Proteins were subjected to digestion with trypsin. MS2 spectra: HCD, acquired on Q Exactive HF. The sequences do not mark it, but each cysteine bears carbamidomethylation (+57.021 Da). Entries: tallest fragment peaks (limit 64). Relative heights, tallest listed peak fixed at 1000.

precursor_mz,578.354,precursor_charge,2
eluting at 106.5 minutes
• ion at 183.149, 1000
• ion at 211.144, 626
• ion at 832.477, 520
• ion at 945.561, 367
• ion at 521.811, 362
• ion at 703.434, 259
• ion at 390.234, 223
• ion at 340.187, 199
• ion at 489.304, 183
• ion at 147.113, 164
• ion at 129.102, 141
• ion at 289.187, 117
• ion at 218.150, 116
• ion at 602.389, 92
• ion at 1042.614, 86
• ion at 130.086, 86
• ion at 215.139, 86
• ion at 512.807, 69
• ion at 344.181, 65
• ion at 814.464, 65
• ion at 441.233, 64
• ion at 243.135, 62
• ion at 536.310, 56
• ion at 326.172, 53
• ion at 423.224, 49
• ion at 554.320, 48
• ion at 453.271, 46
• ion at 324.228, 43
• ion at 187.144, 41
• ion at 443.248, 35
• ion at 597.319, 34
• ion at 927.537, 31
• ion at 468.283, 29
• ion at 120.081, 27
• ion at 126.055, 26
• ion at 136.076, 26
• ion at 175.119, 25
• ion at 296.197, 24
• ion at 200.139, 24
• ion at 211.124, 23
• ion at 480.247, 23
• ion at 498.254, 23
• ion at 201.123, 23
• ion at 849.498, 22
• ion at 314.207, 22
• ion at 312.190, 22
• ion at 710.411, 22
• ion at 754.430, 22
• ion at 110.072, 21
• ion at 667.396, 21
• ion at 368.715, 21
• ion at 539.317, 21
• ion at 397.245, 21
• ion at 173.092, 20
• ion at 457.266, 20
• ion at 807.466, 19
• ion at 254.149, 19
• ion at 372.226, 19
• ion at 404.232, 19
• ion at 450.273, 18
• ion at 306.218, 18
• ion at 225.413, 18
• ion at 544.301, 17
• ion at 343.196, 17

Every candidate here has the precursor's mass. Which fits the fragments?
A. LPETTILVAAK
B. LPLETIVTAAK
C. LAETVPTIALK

B (LPLETIVTAAK). b and y ion matches: 9 for A, 16 for B and 3 for C.

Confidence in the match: high
Annotated peaks:
ion	m/z
y(1)-H2O	129.102
y(1)-NH3	130.086
y(1)	147.113
internal-TA	173.092
a(2)	183.149
internal-TI-CO	187.144
y(2)-H2O	200.139
y(2)-NH3	201.123
b(2)	211.144
internal-TI	215.139
y(2)	218.150
internal-LE	243.135
y(3)	289.187
internal-TIV-H2O	296.197
b(3)-H2O	306.218
internal-TIV	314.207
b(3)	324.228
internal-LET-H2O	326.172
internal-PLE	340.187
internal-VTAA	343.196
internal-LET	344.181
y(4)-H2O	372.226
y(4)	390.234
internal-PLET	441.233
internal-ETIV	443.248
b(4)	453.271
internal-LETI	457.266
y(5)	489.304
y(10)-H2O^2+	512.807
y(10)^2+	521.811
b(5)-H2O	536.310
b(5)	554.320
y(6)	602.389
b(6)	667.396
y(7)	703.434
y(8)-H2O	814.464
y(8)	832.477
y(9)	945.561
y(10)	1042.614